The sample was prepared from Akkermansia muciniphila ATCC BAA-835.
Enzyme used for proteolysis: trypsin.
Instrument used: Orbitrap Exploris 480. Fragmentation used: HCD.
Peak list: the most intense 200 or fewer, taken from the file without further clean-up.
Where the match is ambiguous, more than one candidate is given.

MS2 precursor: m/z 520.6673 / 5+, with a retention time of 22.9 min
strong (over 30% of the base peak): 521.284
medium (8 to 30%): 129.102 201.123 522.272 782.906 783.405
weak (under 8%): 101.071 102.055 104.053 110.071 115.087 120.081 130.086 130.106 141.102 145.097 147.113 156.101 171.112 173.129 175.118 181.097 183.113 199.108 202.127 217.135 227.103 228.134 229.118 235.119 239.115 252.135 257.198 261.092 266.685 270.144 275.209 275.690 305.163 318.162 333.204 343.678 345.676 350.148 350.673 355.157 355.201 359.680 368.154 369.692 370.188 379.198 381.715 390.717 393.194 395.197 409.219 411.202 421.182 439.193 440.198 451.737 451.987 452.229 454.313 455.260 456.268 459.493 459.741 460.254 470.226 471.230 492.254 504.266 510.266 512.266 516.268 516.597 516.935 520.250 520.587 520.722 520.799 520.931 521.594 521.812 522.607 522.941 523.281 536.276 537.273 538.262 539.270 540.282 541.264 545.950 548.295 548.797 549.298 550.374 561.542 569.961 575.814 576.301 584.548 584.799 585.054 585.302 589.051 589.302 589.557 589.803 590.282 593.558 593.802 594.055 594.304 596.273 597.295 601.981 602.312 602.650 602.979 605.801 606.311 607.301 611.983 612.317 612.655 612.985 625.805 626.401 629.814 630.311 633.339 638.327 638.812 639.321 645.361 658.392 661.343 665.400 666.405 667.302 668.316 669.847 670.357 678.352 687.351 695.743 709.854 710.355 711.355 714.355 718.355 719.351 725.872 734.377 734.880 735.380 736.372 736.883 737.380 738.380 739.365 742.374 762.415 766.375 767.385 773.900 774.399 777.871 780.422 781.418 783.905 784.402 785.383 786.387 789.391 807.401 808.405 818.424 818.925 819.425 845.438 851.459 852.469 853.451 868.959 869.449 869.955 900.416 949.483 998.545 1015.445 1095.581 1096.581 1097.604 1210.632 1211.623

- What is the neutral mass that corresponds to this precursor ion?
  Taking the proton mass 1.00728 off the m/z and then multiplying by 5 gives 2598.300 Da.

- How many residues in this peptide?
  23 residues in total.

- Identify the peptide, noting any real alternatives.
  DIETHAVPTAPEKDPFADDFKKK
Estimated confidence: 0.99

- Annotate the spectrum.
  147.113: y1
275.209: y2
550.374: y4
275.690: y4²⁺
665.400: y5
333.204: y5²⁺
780.422: y6
390.717: y6²⁺
851.459: y7
998.545: y8
1095.581: y9
548.295: y9²⁺
605.801: y10²⁺
669.847: y11²⁺
734.377: y12²⁺
782.906: y13²⁺
522.272: y13³⁺
818.424: y14²⁺
545.950: y14³⁺
868.959: y15²⁺
611.983: y16³⁺
229.118: b2
596.273: b5
667.302: b6
766.375: b7
607.301: b17³⁺
129.102: y1-H2O
130.086: y1-NH3
257.198: y2-H2O
762.415: y6-H2O
381.715: y6-H2O²⁺
597.295: y10-NH3²⁺
661.343: y11-NH3²⁺
725.872: y12-NH3²⁺
773.900: y13-H2O²⁺
774.399: y13-NH3²⁺
201.123: a2
738.380: a7
171.112: int(AV)
181.097: int(PT-H2O)
199.108: int(PT)
227.103: int(PE)
239.115: int(TH)
252.135: int(PTA-H2O)
270.144: int(PTA)
350.148: int(ETH-H2O)
355.201: int(PEK)
368.154: int(ETH)
409.219: int(THAV)
439.193: int(ETHA)
470.226: int(PEKD)
102.055: imm(E)
110.071: imm(H)
120.081: imm(F)
130.106: y1-H2O 13C
202.127: a2 13C
440.198: int(ETHA) 13C
471.230: int(PEKD) 13C
522.607: y13³⁺ 13C
522.941: y13³⁺ 13C2
548.797: y9²⁺ 13C
549.298: y9²⁺ 13C2
612.317: y16³⁺ 13C
612.655: y16³⁺ 13C2
612.985: y16³⁺ 13C3
666.405: y5 13C
734.880: y12²⁺ 13C
735.380: y12²⁺ 13C2
767.385: b7 13C
781.418: y6 13C
783.405: y13²⁺ 13C
783.905: y13²⁺ 13C2
784.402: y13²⁺ 13C3
818.925: y14²⁺ 13C
819.425: y14²⁺ 13C2
852.469: y7 13C
1096.581: y9 13C

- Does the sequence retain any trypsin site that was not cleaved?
  3 missed: after K13, K21 and K22.